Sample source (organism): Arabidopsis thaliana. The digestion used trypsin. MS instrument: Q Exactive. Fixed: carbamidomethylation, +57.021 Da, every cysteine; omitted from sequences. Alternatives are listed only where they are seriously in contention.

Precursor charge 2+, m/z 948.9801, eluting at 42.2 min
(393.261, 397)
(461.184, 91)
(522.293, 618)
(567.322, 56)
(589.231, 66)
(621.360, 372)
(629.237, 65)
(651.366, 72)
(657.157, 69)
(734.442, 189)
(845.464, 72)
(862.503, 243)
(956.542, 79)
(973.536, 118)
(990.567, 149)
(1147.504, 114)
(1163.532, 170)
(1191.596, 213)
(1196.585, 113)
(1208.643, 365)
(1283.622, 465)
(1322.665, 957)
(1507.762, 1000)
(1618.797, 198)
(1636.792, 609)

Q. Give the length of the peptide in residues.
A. Residues: 15.

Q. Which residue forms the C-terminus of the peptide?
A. Lysine, symbol K.

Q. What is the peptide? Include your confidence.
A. LFEGQNW[Dioxidation]QQLVEFVK
Match confidence: good

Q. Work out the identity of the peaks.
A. 1507.762 (y12), 1322.665 (y10), 522.293 (y4), 1636.792 (y13), 621.360 (y5), 1208.643 (y9), 862.503 (y7), 1191.596 (y9-NH3), 1618.797 (y13-H2O), 734.442 (y6), 1163.532 (b9), 990.567 (y8), 973.536 (y8-NH3), 845.464 (y7-NH3)

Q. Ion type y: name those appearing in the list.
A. y4, y5, y6, y7, y8, y9, y10, y12 and y13.

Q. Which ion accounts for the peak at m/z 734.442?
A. The identity of the m/z 734.442 peak is y6: the last 6 residues (LVEFVK), charge 1+.

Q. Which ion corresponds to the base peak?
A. The signal at m/z 1507.762 corresponds to y12, namely the last 12 residues (GQNWQQLVEFVK), charge 1+.

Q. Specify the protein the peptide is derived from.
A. Beta-amylase 3, chloroplastic (BAM3, O23553), residues 494 to 508 (not unique: other genes encoding it, 1).